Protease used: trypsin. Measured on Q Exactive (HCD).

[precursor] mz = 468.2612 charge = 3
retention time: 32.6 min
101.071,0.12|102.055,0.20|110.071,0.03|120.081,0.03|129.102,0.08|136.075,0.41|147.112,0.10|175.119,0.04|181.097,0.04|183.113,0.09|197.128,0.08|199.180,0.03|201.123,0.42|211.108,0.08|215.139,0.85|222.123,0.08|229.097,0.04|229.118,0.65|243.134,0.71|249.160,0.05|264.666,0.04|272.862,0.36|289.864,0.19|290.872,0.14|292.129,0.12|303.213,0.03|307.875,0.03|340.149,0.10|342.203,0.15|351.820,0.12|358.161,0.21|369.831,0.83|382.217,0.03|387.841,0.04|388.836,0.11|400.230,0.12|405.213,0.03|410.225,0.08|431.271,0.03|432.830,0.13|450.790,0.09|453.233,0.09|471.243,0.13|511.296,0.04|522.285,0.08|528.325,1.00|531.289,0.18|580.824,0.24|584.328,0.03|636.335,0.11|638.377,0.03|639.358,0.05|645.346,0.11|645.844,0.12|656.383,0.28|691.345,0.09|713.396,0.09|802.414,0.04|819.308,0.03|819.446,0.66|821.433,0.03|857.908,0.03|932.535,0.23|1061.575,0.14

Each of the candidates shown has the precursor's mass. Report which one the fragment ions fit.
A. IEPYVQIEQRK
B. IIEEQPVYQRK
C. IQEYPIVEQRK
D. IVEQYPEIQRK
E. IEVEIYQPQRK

E
b and y ions matched in the spectrum: 6 for A, 4 for B, 4 for C, 7 for D and 17 for E.

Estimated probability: 99%
Fragment ions: 101.071 -> immonium Q, 102.055 -> immonium E, 129.102 -> y1-H2O, 136.075 -> immonium Y, 147.112 -> y1, 201.123 -> int(EV-CO), 211.108 -> int(EV-H2O), 215.139 -> a2, 229.118 -> int(EV), 243.134 -> b2, 264.666 -> y4++, 292.129 -> int(YQ), 303.213 -> y2, 340.149 -> int(EVE-H2O), 342.203 -> b3, 358.161 -> int(EVE), 382.217 -> int(PQR), 405.213 -> int(IYQ), 410.225 -> y6++, 431.271 -> y3, 453.233 -> b4-H2O, 471.243 -> b4, 511.296 -> y4-NH3, 522.285 -> y8-H2O++, 528.325 -> y4, 531.289 -> y8++, 580.824 -> y9++, 584.328 -> b5, 636.335 -> y10-H2O++, 639.358 -> y5-NH3, 645.346 -> y10++, 645.844 -> y10++ iso1, 656.383 -> y5, 802.414 -> y6-NH3, 819.446 -> y6, 932.535 -> y7, 1061.575 -> y8